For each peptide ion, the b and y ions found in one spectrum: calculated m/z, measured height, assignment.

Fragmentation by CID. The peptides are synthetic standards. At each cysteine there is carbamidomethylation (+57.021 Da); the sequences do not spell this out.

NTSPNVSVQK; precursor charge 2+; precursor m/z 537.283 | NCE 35
	[216.098, 475] (b2)
	[275.171, 50] (y2)
	[303.130, 75] (b3)
	[386.222, 100] (y7²⁺)
	[429.738, 225] (y8²⁺)
	[461.272, 250] (y4)
	[480.261, 100] (y9²⁺)
	[613.294, 125] (b6)
	[771.436, 1000] (y7)
	[858.468, 1000] (y8)
	[927.453, 25] (b9)

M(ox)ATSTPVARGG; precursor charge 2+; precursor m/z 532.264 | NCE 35
	[219.080, 476] (b2)
	[289.162, 95] (y3)
	[320.127, 214] (b3)
	[360.199, 143] (y4)
	[407.159, 71] (b4)
	[459.267, 24] (y5)
	[466.237, 167] (b9²⁺)
	[494.748, 71] (b10²⁺)
	[508.207, 262] (b5)
	[556.320, 1000] (y6)
	[657.368, 214] (y7)
	[704.328, 24] (b7)
	[744.400, 500] (y8)
	[775.365, 48] (b8)
	[845.448, 357] (y9)

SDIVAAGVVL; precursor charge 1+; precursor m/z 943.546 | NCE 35
	[458.297, 30] (y5)
	[486.256, 20] (b5)
	[529.334, 50] (y6)
	[557.293, 70] (b6)
	[614.314, 140] (b7)
	[713.383, 1000] (b8)
	[741.487, 30] (y8)
	[812.451, 1000] (b9)

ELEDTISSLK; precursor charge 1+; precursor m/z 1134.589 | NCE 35
	[347.229, 80] (y3)
	[372.177, 30] (b3)
	[434.261, 650] (y4)
	[487.203, 70] (b4)
	[547.345, 220] (y5)
	[588.251, 130] (b5)
	[648.393, 1000] (y6)
	[701.335, 240] (b6)
	[763.420, 530] (y7)
	[788.367, 110] (b7)
	[875.399, 110] (b8)
	[892.462, 230] (y8)
	[988.483, 110] (b9)
	[1005.546, 280] (y9)

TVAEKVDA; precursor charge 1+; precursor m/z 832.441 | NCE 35
	[272.160, 20] (b3)
	[401.203, 170] (b4)
	[432.245, 80] (y4)
	[529.298, 220] (b5)
	[561.288, 90] (y5)
	[628.366, 1000] (b6)
	[632.325, 150] (y6)
	[743.393, 480] (b7)

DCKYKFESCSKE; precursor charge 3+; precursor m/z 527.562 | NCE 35
	[276.065, 200] (b2)
	[363.187, 50] (y3)
	[404.160, 100] (b3)
	[421.697, 50] (b6²⁺)
	[443.684, 100] (y7²⁺)
	[486.218, 150] (b7²⁺)
	[507.732, 100] (y8²⁺)
	[567.223, 100] (b4)
	[589.263, 550] (y9²⁺)
	[610.250, 400] (y5)
	[653.266, 1000] (b10²⁺)
	[695.318, 100] (b5)
	[717.313, 650] (b11²⁺)
	[733.326, 50] (y11²⁺)
	[739.293, 200] (y6)
	[886.361, 100] (y7)

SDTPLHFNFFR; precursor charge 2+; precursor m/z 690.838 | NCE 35
	[322.187, 20] (y2)
	[434.217, 170] (y6²⁺)
	[469.256, 30] (y3)
	[490.759, 60] (y7²⁺)
	[514.251, 10] (b5)
	[530.248, 30] (b9²⁺)
	[539.285, 440] (y8²⁺)
	[583.299, 90] (y4)
	[589.809, 1000] (y9²⁺)
	[647.322, 10] (y10²⁺)
	[651.310, 50] (b6)
	[730.367, 240] (y5)
	[798.378, 40] (b7)
	[867.426, 250] (y6)
	[912.421, 20] (b8)
	[980.510, 40] (y7)
	[1059.489, 20] (b9)
	[1077.563, 110] (y8)
	[1206.558, 20] (b10)

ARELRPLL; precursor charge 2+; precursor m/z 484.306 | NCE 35
	[228.146, 250] (b2)
	[245.186, 125] (y2)
	[313.690, 688] (b5²⁺)
	[342.239, 375] (y3)
	[357.188, 438] (b3)
	[362.217, 188] (b6²⁺)
	[418.759, 1000] (b7²⁺)
	[448.787, 125] (y7²⁺)
	[470.272, 188] (b4)
	[498.340, 250] (y4)
	[611.424, 875] (y5)
	[626.373, 312] (b5)
	[723.426, 62] (b6)
	[740.466, 938] (y6)